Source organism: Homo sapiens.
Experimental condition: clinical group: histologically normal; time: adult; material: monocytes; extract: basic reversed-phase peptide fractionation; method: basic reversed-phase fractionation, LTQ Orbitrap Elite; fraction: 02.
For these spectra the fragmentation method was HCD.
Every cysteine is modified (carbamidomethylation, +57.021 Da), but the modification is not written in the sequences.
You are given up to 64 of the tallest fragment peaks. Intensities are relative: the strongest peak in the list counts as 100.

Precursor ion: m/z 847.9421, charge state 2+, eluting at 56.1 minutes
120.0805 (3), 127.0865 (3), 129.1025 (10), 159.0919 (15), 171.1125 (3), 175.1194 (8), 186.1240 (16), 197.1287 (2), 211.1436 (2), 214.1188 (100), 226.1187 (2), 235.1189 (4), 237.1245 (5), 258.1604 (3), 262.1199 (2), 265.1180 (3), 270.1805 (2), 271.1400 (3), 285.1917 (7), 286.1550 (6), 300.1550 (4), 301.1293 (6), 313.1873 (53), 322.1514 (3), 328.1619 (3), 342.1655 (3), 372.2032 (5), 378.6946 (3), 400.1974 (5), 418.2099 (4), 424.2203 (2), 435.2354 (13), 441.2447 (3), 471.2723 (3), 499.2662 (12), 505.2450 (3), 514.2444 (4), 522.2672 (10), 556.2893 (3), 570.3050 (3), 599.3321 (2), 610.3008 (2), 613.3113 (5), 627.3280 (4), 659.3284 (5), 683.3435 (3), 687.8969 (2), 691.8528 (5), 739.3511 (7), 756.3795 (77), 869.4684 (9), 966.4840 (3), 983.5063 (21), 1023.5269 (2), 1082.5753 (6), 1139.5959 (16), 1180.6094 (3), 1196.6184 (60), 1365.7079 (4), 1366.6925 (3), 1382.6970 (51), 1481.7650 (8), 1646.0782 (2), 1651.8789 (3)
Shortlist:
1) [+43.0058]-AVVWGGVNIPHSPYR [99%]
Modifications: carbamylation on the N-terminus; Chemical formula: C78H115N23O20; Mass error: +0.5 ppm; Organism: Homo sapiens; Measured neutral mass: 1693.870 Da; Order not shown by the fragments: A1-V2, P13-Y14
Ions assigned: b2 at 214.1188, y6 at 756.3795, y11 at 1196.6184, b3 at 313.1873, y12 at 1382.6970, y8 at 983.5063, y10 at 1139.5959, a2 at 186.1240, immonium W at 159.0919, y3 at 435.2354, b4 at 499.2662, y4 at 522.2672, y7 at 869.4684, y1 at 175.1194, y13 at 1481.7650, y6-NH3 at 739.3511, a3 at 285.1917, y9 at 1082.5753, internal WGG at 301.1293, internal VW at 286.1550, internal VWGG at 400.1974, y12^2+ at 691.8528, y5 at 659.3284, b6 at 613.3113, internal PH at 235.1189, y3-NH3 at 418.2099, internal GGVN at 328.1619, y8-NH3 at 966.4840, y10^2+ at 570.3050, y12-NH3^2+ at 683.3435, internal VW-CO at 258.1604, y4-NH3 at 505.2450, b5 at 556.2893, a4 at 471.2723, internal GVN at 271.1400, internal PHS at 322.1514, internal IP at 211.1436